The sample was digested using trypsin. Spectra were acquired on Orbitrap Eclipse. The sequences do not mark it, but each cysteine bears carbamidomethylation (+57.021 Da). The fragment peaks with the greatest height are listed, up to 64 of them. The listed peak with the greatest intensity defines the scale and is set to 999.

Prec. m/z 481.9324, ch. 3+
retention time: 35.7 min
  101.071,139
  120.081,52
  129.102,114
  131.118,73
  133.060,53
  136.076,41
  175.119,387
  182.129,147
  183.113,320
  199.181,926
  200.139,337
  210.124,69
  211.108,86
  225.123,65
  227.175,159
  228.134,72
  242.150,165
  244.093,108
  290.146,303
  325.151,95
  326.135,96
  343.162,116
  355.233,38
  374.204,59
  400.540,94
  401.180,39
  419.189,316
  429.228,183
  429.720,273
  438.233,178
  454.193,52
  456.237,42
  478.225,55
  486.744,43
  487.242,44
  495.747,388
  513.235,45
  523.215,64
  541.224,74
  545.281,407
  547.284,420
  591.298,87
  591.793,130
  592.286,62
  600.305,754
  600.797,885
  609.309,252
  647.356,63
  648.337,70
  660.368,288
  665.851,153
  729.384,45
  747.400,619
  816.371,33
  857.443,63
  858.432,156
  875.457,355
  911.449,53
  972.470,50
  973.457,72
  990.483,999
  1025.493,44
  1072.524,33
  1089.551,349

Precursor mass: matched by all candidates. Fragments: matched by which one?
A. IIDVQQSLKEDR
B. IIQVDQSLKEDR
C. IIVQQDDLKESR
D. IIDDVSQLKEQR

B, namely IIQVDQSLKEDR. The number of matched b and y ions is 12 for A, 17 for B, 8 for C and 4 for D.

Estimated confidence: 99%
Assignments: {"y1": 175.119, "y2": 290.146, "y3": 419.189, "y4": 547.284, "y5": 660.368, "y6": 747.400, "y6 2+": 374.204, "y7": 875.457, "y7 2+": 438.233, "y8": 990.483, "y8 2+": 495.747, "y9": 1089.551, "y9 2+": 545.281, "y10 2+": 609.309, "y11 2+": 665.851, "b2": 227.175, "b3": 355.233, "y3-H2O": 401.180, "y6-H2O": 729.384, "y7-H2O": 857.443, "y7-NH3": 858.432, "y7-H2O 2+": 429.228, "y7-NH3 2+": 429.720, "y8-H2O": 972.470, "y8-NH3": 973.457, "y8-H2O 2+": 486.744, "y9-NH3": 1072.524, "y10-H2O 2+": 600.305, "y10-NH3 2+": 600.797, "a2": 199.181, "internal QV-CO": 200.139, "internal QV": 228.134, "internal IQ": 242.150, "internal DQ": 244.093, "internal QVD": 343.162, "imm(Q)": 101.071, "y8-H2O 2+ iso1": 487.242}